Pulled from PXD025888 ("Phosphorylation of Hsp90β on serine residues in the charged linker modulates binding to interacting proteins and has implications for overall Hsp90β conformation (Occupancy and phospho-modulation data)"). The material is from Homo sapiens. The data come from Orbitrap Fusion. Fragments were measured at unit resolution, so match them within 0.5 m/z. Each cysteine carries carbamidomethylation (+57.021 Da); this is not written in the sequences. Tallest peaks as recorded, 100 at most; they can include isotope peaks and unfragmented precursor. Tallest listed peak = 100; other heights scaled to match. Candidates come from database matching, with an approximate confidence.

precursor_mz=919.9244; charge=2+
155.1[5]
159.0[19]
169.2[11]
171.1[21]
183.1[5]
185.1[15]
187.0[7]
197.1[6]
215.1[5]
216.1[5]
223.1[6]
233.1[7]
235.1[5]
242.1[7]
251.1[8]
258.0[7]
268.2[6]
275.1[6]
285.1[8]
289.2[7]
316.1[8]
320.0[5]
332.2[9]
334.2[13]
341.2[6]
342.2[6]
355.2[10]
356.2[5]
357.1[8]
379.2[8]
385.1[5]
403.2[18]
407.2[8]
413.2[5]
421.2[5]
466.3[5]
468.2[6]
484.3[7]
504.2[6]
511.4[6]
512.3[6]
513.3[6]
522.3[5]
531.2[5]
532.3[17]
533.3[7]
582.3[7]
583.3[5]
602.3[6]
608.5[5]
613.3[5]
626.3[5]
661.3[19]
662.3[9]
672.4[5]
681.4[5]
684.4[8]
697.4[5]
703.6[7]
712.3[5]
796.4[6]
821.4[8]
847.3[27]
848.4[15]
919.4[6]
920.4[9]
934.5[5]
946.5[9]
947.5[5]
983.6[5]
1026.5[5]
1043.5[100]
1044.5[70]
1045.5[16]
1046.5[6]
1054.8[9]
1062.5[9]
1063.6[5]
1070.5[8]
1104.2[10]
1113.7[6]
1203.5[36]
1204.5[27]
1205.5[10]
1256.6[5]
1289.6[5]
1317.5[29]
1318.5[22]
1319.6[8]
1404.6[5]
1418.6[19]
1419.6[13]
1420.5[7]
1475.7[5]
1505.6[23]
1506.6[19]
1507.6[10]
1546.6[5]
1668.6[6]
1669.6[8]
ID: AVYSTNCPVWEEAFR(+10.01) (99%)
PTMs: a heavy SILAC label on R15; Elemental formula: C76[13C]6H117N17[15N]4O25S; Theoretical neutral mass: 1837.8333 Da; Precursor mass error: +0.5 ppm; Source protein: Extended synaptotagmin-1 (ESYT1, Q9BSJ8); Protein's organism: Homo sapiens; Measured neutral mass: 1837.834 Da
Peak assignments: 159.0 -> W immonium, 171.1 -> b2, 185.1 -> y1, 316.1 -> b3-18, 332.2 -> y2, 334.2 -> b3, 385.1 -> y3-18, 403.2 -> y3, 421.2 -> b4, 504.2 -> b5-18, 532.3 -> y4, 533.3 -> y4 iso1, 602.3 -> y9^2+, 661.3 -> y5, 662.3 -> y5 iso1, 796.4 -> b7, 847.3 -> y6, 848.4 -> y6 iso1, 946.5 -> y7, 947.5 -> y7 iso1, 1026.5 -> y8-17, 1043.5 -> y8, 1044.5 -> y8 iso1, 1203.5 -> y9, 1204.5 -> y9 iso1, 1289.6 -> b11-18, 1317.5 -> y10, 1318.5 -> y10 iso1, 1418.6 -> y11, 1505.6 -> y12, 1506.6 -> y12 iso1, 1668.6 -> y13, 1669.6 -> y13 iso1